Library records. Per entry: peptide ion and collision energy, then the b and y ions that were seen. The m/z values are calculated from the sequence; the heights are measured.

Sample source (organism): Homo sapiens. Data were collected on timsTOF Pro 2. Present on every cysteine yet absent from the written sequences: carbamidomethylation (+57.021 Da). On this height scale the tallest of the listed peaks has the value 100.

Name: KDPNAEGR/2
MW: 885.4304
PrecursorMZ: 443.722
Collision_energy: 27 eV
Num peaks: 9
244.1292 44 b2
341.1819 25 b3
361.1830 6 y3
432.2201 25 y4
546.2631 31 y5
643.3158 77 y6
655.3046 6 b6
712.3260 28 b7
758.3428 100 y7

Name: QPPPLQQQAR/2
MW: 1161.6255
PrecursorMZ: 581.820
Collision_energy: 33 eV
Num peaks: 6
226.1186 100 b2
374.2146 71 y3
743.4159 19 y6
840.4686 42 y7
917.4839 88 b8
937.5214 78 y8

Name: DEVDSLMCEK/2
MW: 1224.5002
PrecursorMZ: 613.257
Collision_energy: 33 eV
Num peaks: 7
436.1860 58 y3
459.1722 51 b4
567.2265 28 y4
680.3106 74 y5
767.3427 100 y6
882.3696 67 y7
981.4380 23 y8

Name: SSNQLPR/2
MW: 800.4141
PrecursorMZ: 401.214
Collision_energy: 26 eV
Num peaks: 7
272.1717 37 y2
385.2558 57 y3
417.1729 21 b4
513.3143 6 y4
530.2569 11 b5
627.3573 100 y5
714.3893 6 y6

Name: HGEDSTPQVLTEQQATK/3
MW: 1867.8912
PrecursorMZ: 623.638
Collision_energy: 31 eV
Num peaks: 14
426.6778 61 b8^2
447.2562 22 y4
476.2120 56 b9^2
526.1892 100 b5
575.3148 46 y5
583.2778 49 b11^2
621.8381 45 y11^2
627.2369 52 b6
704.3574 57 y6
805.4050 49 y7
852.3483 11 b8
918.4891 11 y8
951.4166 47 b9
1064.5007 21 b10

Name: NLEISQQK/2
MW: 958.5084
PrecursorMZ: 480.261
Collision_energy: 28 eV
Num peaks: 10
228.1343 78 b2
275.1714 36 y2
357.1768 26 b3
403.2299 72 y3
470.2609 14 b4
490.2620 58 y4
603.3461 100 y5
732.3887 71 y6
813.4101 20 b7
845.4727 15 y7

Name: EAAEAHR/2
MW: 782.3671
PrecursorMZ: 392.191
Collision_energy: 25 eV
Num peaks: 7
272.1241 35 b3
312.1779 38 y2
383.2150 71 y3
512.2576 100 y4
583.2947 70 y5
609.2627 13 b6
654.3318 41 y6

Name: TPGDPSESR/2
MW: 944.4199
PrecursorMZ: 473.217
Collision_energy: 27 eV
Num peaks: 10
256.1292 5 b3
262.1510 18 y2
371.1561 13 b4
391.1936 4 y3
478.2256 10 y4
575.2784 100 y5
684.2835 8 b7
690.3053 11 y6
747.3268 37 y7
844.3795 16 y8

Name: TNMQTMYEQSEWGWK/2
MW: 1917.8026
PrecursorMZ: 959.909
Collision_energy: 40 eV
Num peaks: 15
216.0979 46 b2
347.1384 34 b3
390.2136 43 y3
475.1970 56 b4
576.2446 60 b5
576.2929 33 y4
705.3355 100 y5
707.2851 76 b6
792.3675 58 y6
870.3484 41 b7
920.4261 29 y7
999.3911 22 b8
1049.4686 47 y8
1212.5320 12 y9
1343.5725 11 y10